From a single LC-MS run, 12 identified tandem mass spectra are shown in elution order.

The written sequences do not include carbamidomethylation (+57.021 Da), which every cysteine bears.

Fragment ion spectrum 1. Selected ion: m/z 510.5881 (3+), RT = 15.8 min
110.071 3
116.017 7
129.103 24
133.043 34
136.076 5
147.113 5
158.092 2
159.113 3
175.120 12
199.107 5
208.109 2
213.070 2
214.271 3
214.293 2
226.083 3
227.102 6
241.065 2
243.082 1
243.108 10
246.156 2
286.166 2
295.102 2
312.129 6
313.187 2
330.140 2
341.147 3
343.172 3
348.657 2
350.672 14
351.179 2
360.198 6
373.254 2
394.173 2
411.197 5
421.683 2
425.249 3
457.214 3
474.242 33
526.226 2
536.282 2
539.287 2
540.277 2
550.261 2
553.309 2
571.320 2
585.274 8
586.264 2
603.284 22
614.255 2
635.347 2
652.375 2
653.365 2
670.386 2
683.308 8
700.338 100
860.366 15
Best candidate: IKNQSVCPENNAR (confident)
Ions assigned:
110.071 3 none
116.017 7 none
129.103 24 none
133.043 34 immonium C(cam)
136.076 5 none
147.113 5 none
158.092 2 y1-NH3
159.113 3 none
175.120 12 y1
199.107 5 internal PE-CO
208.109 2 none
213.070 2 none
214.271 3 none
214.293 2 none
226.083 3 none
227.102 6 internal PE
241.065 2 none
243.082 1 none
243.108 10 internal NQ
246.156 2 y2
286.166 2 b5++
295.102 2 none
312.129 6 internal NQS-H2O
313.187 2 none
330.140 2 internal NQS
341.147 3 internal PEN
343.172 3 y3-NH3
348.657 2 none
350.672 14 y6++
351.179 2 none
360.198 6 y3
373.254 2 none
394.173 2 none
411.197 5 none
421.683 2 y7-H2O++
425.249 3 none
457.214 3 y4-NH3
474.242 33 y4
526.226 2 internal PENNA
536.282 2 none
539.287 2 none
540.277 2 none
550.261 2 none
553.309 2 b5-H2O
571.320 2 b5
585.274 8 y5-H2O
586.264 2 y5-NH3
603.284 22 y5
614.255 2 none
635.347 2 none
652.375 2 b6-H2O
653.365 2 b6-NH3
670.386 2 b6
683.308 8 y6-NH3
700.338 100 y6
860.366 15 y7

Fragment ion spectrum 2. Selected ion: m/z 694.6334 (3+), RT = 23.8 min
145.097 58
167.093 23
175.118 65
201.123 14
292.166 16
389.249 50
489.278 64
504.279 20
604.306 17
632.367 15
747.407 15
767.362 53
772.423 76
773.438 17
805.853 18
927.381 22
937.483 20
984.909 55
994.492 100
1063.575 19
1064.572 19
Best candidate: LDDECRQCEEDKDTLR (probable)
Ions assigned:
145.097 58 none
167.093 23 none
175.118 65 y1
201.123 14 a2
292.166 16 none
389.249 50 y3
489.278 64 none
504.279 20 y4
604.306 17 none
632.367 15 y5
747.407 15 y6
767.362 53 none
772.423 76 none
773.438 17 none
805.853 18 none
927.381 22 y14++
937.483 20 none
984.909 55 y15++
994.492 100 none
1063.575 19 none
1064.572 19 none

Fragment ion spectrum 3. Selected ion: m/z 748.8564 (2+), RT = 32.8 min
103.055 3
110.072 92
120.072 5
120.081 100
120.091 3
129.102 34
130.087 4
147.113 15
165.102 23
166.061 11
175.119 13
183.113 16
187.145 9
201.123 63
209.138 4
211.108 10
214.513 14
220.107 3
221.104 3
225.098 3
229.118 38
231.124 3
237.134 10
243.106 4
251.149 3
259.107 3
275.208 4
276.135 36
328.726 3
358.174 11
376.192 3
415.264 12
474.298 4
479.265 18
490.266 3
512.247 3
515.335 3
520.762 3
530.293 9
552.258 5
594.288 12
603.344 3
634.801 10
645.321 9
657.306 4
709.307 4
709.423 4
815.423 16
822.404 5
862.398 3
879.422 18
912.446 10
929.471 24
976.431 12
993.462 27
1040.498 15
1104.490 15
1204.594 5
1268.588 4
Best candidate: EVFQNGLDDGM[+15.9949]KK (confident)
Ions assigned:
103.055 3 none
110.072 92 none
120.072 5 none
120.081 100 immonium F
120.091 3 none
129.102 34 y1-H2O
130.087 4 y1-NH3
147.113 15 y1
165.102 23 none
166.061 11 none
175.119 13 none
183.113 16 none
187.145 9 none
201.123 63 a2
209.138 4 none
211.108 10 b2-H2O
214.513 14 none
220.107 3 none
221.104 3 none
225.098 3 none
229.118 38 b2
231.124 3 none
237.134 10 none
243.106 4 internal QN
251.149 3 none
259.107 3 none
275.208 4 y2
276.135 36 internal FQ
328.726 3 none
358.174 11 b3-H2O
376.192 3 b3
415.264 12 y4-CH4SO
474.298 4 none
479.265 18 y4
490.266 3 none
512.247 3 none
515.335 3 none
520.762 3 none
530.293 9 y5-CH4SO
552.258 5 y10-H2O++
594.288 12 y5
603.344 3 none
634.801 10 y11++
645.321 9 y6-CH4SO
657.306 4 b6-H2O
709.307 4 y6
709.423 4 none
815.423 16 y8-CH4SO
822.404 5 y7
862.398 3 y8-NH3
879.422 18 y8
912.446 10 none
929.471 24 y9-CH4SO
976.431 12 y9-NH3
993.462 27 y9
1040.498 15 none
1104.490 15 y10-NH3
1204.594 5 y11-CH4SO
1268.588 4 y11

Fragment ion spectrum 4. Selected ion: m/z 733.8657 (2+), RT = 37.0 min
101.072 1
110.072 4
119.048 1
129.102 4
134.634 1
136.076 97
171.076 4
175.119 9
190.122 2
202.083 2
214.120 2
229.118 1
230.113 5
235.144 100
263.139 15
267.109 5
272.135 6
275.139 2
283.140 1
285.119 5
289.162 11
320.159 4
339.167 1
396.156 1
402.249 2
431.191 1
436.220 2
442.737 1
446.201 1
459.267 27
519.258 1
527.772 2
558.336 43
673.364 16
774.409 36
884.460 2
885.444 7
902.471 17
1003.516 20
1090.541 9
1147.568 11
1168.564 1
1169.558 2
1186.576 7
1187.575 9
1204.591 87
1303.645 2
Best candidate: YVGGSTQTDVGINR (confident)
Ions assigned:
101.072 1 immonium Q
110.072 4 none
119.048 1 none
129.102 4 none
134.634 1 none
136.076 97 immonium Y
171.076 4 none
175.119 9 y1
190.122 2 none
202.083 2 internal GGS
214.120 2 internal VGG
229.118 1 none
230.113 5 internal TQ
235.144 100 a2
263.139 15 b2
267.109 5 none
272.135 6 y2-NH3
275.139 2 none
283.140 1 none
285.119 5 none
289.162 11 y2
320.159 4 b3
339.167 1 none
396.156 1 none
402.249 2 y3
431.191 1 none
436.220 2 none
442.737 1 y8-H2O++
446.201 1 b5-H2O
459.267 27 y4
519.258 1 none
527.772 2 none
558.336 43 y5
673.364 16 y6
774.409 36 y7
884.460 2 y8-H2O
885.444 7 y8-NH3
902.471 17 y8
1003.516 20 y9
1090.541 9 y10
1147.568 11 y11
1168.564 1 none
1169.558 2 none
1186.576 7 y12-H2O
1187.575 9 y12-NH3
1204.591 87 y12
1303.645 2 y13

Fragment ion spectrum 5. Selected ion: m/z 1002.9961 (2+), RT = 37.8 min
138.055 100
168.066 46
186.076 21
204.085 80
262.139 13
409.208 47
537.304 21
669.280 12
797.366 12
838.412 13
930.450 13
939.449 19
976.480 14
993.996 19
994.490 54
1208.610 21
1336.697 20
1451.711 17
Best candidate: ESISHDKATQELEKFDK (probable)
Ions assigned:
138.055 100 none
168.066 46 none
186.076 21 none
204.085 80 none
262.139 13 y2
409.208 47 y3
537.304 21 y4
669.280 12 b6
797.366 12 b7
838.412 13 y14++
930.450 13 none
939.449 19 none
976.480 14 none
993.996 19 parent-H2O++
994.490 54 parent-NH3++
1208.610 21 y10
1336.697 20 y11
1451.711 17 y12

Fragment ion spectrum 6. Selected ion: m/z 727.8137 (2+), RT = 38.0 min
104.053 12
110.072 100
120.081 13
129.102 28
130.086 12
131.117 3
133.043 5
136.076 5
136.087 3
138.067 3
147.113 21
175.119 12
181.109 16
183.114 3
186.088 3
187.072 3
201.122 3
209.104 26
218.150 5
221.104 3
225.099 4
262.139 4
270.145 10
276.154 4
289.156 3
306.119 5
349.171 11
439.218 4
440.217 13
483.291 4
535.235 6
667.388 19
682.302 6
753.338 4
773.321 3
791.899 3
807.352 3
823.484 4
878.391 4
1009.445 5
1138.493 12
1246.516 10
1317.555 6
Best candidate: HADGSFSAFGESDK (confident)
Ions assigned:
104.053 12 none
110.072 100 immonium H
120.081 13 immonium F
129.102 28 y1-H2O
130.086 12 y1-NH3
131.117 3 none
133.043 5 none
136.076 5 none
136.087 3 none
138.067 3 none
147.113 21 y1
175.119 12 none
181.109 16 a2
183.114 3 none
186.088 3 none
187.072 3 internal AD
201.122 3 none
209.104 26 b2
218.150 5 none
221.104 3 none
225.099 4 none
262.139 4 y2
270.145 10 none
276.154 4 none
289.156 3 none
306.119 5 b3-H2O
349.171 11 y3
439.218 4 none
440.217 13 none
483.291 4 none
535.235 6 y5
667.388 19 none
682.302 6 y6
753.338 4 y7
773.321 3 b8
791.899 3 none
807.352 3 none
823.484 4 none
878.391 4 none
1009.445 5 none
1138.493 12 none
1246.516 10 y12
1317.555 6 y13

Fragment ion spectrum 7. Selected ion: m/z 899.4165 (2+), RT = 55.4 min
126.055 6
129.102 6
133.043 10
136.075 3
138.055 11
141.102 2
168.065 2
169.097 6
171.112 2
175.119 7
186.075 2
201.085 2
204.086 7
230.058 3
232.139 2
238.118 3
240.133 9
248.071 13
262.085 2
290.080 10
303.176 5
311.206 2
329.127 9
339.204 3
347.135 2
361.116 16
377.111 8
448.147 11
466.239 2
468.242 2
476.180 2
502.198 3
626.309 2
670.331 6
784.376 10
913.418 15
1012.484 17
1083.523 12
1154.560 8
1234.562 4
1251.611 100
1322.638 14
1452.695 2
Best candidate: VSCEAPAAVENGFYAGR (confident)
Ions assigned:
126.055 6 none
129.102 6 none
133.043 10 immonium C(cam)
136.075 3 immonium Y
138.055 11 none
141.102 2 none
168.065 2 none
169.097 6 b2-H2O
171.112 2 internal AV
175.119 7 y1
186.075 2 none
201.085 2 internal EA
204.086 7 none
230.058 3 internal SC-H2O
232.139 2 y2
238.118 3 none
240.133 9 internal APA
248.071 13 internal SC
262.085 2 internal CE-CO
290.080 10 internal CE
303.176 5 y3
311.206 2 none
329.127 9 b3-H2O
339.204 3 internal PAAV
347.135 2 b3
361.116 16 internal CEA
377.111 8 internal SCE
448.147 11 internal SCEA
466.239 2 y4
468.242 2 internal PAAVE
476.180 2 b4
502.198 3 none
626.309 2 y12++
670.331 6 y6
784.376 10 y7
913.418 15 y8
1012.484 17 y9
1083.523 12 y10
1154.560 8 y11
1234.562 4 none
1251.611 100 y12
1322.638 14 y13
1452.695 2 none

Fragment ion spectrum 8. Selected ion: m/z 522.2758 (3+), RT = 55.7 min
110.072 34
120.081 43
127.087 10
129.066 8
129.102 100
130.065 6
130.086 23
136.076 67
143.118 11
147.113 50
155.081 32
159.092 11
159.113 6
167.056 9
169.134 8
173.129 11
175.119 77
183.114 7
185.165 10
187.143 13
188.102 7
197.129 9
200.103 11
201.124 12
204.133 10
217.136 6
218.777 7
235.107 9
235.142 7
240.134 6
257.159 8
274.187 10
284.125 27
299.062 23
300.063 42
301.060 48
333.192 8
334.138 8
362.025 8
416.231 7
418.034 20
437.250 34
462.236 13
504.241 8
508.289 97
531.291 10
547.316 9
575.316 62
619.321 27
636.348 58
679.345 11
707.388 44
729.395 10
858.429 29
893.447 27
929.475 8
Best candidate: KFADLPGEAQAYVR (confident)
Ions assigned:
110.072 34 none
120.081 43 immonium F
127.087 10 internal PG-CO
129.066 8 none
129.102 100 none
130.065 6 none
130.086 23 none
136.076 67 immonium Y
143.118 11 none
147.113 50 none
155.081 32 internal PG
159.092 11 none
159.113 6 none
167.056 9 none
169.134 8 none
173.129 11 none
175.119 77 y1
183.114 7 none
185.165 10 none
187.143 13 none
188.102 7 none
197.129 9 none
200.103 11 internal AQ
201.124 12 none
204.133 10 none
217.136 6 none
218.777 7 none
235.107 9 internal AY
235.142 7 none
240.134 6 none
257.159 8 y2-NH3
274.187 10 y2
284.125 27 internal PGE
299.062 23 none
300.063 42 none
301.060 48 none
333.192 8 none
334.138 8 internal FAD
362.025 8 none
416.231 7 none
418.034 20 none
437.250 34 y3
462.236 13 b4
504.241 8 none
508.289 97 y4
531.291 10 none
547.316 9 none
575.316 62 b5
619.321 27 y5-NH3
636.348 58 y5
679.345 11 none
707.388 44 y6
729.395 10 b7
858.429 29 b8
893.447 27 y8
929.475 8 b9

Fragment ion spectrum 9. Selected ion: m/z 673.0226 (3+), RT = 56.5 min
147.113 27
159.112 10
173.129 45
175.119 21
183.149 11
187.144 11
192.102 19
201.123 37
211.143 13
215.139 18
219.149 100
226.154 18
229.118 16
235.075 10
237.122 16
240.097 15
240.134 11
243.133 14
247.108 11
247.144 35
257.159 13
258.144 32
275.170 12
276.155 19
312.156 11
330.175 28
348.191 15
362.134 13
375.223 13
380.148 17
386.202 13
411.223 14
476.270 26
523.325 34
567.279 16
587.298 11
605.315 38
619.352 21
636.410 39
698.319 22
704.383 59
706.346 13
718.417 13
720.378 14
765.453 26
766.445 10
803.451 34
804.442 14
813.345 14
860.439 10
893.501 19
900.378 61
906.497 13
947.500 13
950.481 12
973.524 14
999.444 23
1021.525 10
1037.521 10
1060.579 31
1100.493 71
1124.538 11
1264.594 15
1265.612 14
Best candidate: KPSPILEQSSM[+15.9949]VVETVEK (confident)
Ions assigned:
147.113 27 y1
159.112 10 none
173.129 45 none
175.119 21 none
183.149 11 none
187.144 11 none
192.102 19 none
201.123 37 none
211.143 13 none
215.139 18 none
219.149 100 none
226.154 18 b2
229.118 16 none
235.075 10 none
237.122 16 none
240.097 15 none
240.134 11 none
243.133 14 none
247.108 11 none
247.144 35 none
257.159 13 none
258.144 32 y2-H2O
275.170 12 none
276.155 19 y2
312.156 11 none
330.175 28 none
348.191 15 none
362.134 13 none
375.223 13 y3
380.148 17 none
386.202 13 none
411.223 14 none
476.270 26 y4
523.325 34 b5
567.279 16 none
587.298 11 y5-H2O
605.315 38 y5
619.352 21 none
636.410 39 b6
698.319 22 none
704.383 59 y6
706.346 13 none
718.417 13 none
720.378 14 none
765.453 26 b7
766.445 10 none
803.451 34 y7
804.442 14 none
813.345 14 none
860.439 10 none
893.501 19 b8
900.378 61 none
906.497 13 none
947.500 13 none
950.481 12 y8
973.524 14 y9-CH4SO
999.444 23 none
1021.525 10 none
1037.521 10 y9
1060.579 31 none
1100.493 71 none
1124.538 11 y10
1264.594 15 none
1265.612 14 none

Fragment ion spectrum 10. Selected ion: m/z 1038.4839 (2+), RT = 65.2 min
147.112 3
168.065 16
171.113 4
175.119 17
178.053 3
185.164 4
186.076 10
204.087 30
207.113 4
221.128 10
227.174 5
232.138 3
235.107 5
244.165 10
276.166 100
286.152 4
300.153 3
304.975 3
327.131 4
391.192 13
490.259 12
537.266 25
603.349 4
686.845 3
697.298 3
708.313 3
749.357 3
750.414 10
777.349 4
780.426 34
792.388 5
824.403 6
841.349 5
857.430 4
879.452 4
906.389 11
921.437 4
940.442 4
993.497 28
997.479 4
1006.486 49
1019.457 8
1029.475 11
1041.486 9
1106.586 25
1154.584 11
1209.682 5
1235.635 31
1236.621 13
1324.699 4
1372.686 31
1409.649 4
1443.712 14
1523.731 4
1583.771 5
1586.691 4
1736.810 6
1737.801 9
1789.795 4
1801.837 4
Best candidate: GLEEGM[+15.9949]AHEINEFIVDTR (probable)
Ions assigned:
147.112 3 none
168.065 16 none
171.113 4 b2
175.119 17 y1
178.053 3 none
185.164 4 none
186.076 10 none
204.087 30 none
207.113 4 none
221.128 10 none
227.174 5 none
232.138 3 none
235.107 5 none
244.165 10 none
276.166 100 y2
286.152 4 none
300.153 3 b3
304.975 3 none
327.131 4 none
391.192 13 y3
490.259 12 y4
537.266 25 none
603.349 4 y5
686.845 3 y11++
697.298 3 none
708.313 3 none
749.357 3 none
750.414 10 y6
777.349 4 b8-CH4SO
780.426 34 none
792.388 5 y14-CH4SO++
824.403 6 y14++
841.349 5 b8
857.430 4 none
879.452 4 y7
906.389 11 b9-CH4SO
921.437 4 none
940.442 4 none
993.497 28 y8
997.479 4 none
1006.486 49 parent-CH4SO++
1019.457 8 none
1029.475 11 parent-H2O++
1041.486 9 none
1106.586 25 y9
1154.584 11 none
1209.682 5 none
1235.635 31 y10
1236.621 13 none
1324.699 4 none
1372.686 31 y11
1409.649 4 none
1443.712 14 y12
1523.731 4 none
1583.771 5 y14-CH4SO
1586.691 4 b14
1736.810 6 b16-CH4SO
1737.801 9 b16-CH4SO isotope
1789.795 4 none
1801.837 4 none

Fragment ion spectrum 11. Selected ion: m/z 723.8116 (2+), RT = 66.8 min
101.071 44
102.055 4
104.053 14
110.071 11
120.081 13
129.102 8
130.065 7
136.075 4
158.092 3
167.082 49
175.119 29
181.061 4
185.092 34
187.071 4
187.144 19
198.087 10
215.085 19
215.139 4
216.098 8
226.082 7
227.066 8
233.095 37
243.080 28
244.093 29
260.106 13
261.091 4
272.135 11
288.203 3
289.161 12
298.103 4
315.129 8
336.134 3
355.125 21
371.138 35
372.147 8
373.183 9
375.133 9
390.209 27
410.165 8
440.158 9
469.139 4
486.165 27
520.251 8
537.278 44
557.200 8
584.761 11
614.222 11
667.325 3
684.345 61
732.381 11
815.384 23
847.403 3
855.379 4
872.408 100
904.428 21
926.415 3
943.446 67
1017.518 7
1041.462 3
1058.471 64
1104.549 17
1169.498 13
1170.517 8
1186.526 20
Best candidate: EMQDAGMFFTNR (confident)
Ions assigned:
101.071 44 immonium Q
102.055 4 a1
104.053 14 immonium M
110.071 11 none
120.081 13 immonium F
129.102 8 none
130.065 7 none
136.075 4 none
158.092 3 y1-NH3
167.082 49 none
175.119 29 y1
181.061 4 none
185.092 34 none
187.071 4 internal DA
187.144 19 none
198.087 10 internal TN-H2O
215.085 19 none
215.139 4 none
216.098 8 internal TN
226.082 7 none
227.066 8 none
233.095 37 a2
243.080 28 b2-H2O
244.093 29 internal QD
260.106 13 internal MQ
261.091 4 b2
272.135 11 y2-NH3
288.203 3 none
289.161 12 y2
298.103 4 none
315.129 8 internal QDA
336.134 3 none
355.125 21 none
371.138 35 b3-H2O
372.147 8 none
373.183 9 y3-NH3
375.133 9 internal MQD
390.209 27 y3
410.165 8 none
440.158 9 none
469.139 4 none
486.165 27 b4-H2O
520.251 8 y4-NH3
537.278 44 y4
557.200 8 b5-H2O
584.761 11 y10-H2O++
614.222 11 b6-H2O
667.325 3 y5-NH3
684.345 61 y5
732.381 11 none
815.384 23 y6
847.403 3 none
855.379 4 y7-NH3
872.408 100 y7
904.428 21 none
926.415 3 y8-NH3
943.446 67 y8
1017.518 7 none
1041.462 3 none
1058.471 64 y9
1104.549 17 none
1169.498 13 y10-NH3
1170.517 8 none
1186.526 20 y10

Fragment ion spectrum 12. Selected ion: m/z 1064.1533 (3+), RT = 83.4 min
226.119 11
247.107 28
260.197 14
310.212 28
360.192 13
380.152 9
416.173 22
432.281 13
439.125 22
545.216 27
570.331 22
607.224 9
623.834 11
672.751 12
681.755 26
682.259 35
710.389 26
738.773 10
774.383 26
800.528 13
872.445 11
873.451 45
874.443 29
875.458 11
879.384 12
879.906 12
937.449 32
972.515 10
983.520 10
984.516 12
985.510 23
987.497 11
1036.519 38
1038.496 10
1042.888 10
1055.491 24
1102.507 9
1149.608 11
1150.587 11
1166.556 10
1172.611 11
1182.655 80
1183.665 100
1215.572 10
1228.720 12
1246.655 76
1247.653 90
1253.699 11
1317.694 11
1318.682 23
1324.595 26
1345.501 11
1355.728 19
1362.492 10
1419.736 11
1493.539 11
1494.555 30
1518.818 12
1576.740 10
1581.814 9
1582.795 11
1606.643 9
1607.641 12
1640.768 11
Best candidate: MFNDPQGCGEQTMIYTAPIVYGM[+15.9949]YFLK (probable)
Ions assigned:
226.119 11 none
247.107 28 none
260.197 14 y2
310.212 28 none
360.192 13 none
380.152 9 none
416.173 22 none
432.281 13 none
439.125 22 none
545.216 27 none
570.331 22 y4
607.224 9 none
623.834 11 y10++
672.751 12 none
681.755 26 none
682.259 35 none
710.389 26 y6-CH4SO
738.773 10 none
774.383 26 y6
800.528 13 none
872.445 11 none
873.451 45 y7-CH4SO
874.443 29 none
875.458 11 none
879.384 12 none
879.906 12 none
937.449 32 y7
972.515 10 y8-CH4SO
983.520 10 none
984.516 12 none
985.510 23 none
987.497 11 none
1036.519 38 y8
1038.496 10 none
1042.888 10 none
1055.491 24 none
1102.507 9 none
1149.608 11 y9
1150.587 11 none
1166.556 10 none
1172.611 11 none
1182.655 80 y10-CH4SO
1183.665 100 y10-CH4SO isotope
1215.572 10 none
1228.720 12 none
1246.655 76 y10
1247.653 90 y10 isotope
1253.699 11 y11-CH4SO
1317.694 11 y11
1318.682 23 none
1324.595 26 none
1345.501 11 none
1355.728 19 none
1362.492 10 none
1419.736 11 none
1493.539 11 none
1494.555 30 none
1518.818 12 none
1576.740 10 none
1581.814 9 y13
1582.795 11 none
1606.643 9 none
1607.641 12 none
1640.768 11 none
Probably co-isolated: STEADDNKQLLTQLEKM[+15.9949]DEAIGVIVTAIK (3+, m/z 1063.89): 432.281 y4, 800.528 y8, 1102.507 b10, 1228.720 y12

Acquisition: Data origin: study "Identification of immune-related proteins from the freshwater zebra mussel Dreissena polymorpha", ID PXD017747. The sample analysed here came from Dreissena polymorpha. The digesting enzyme was trypsin. The mass spectrometer used for acquisition was Q Exactive HF.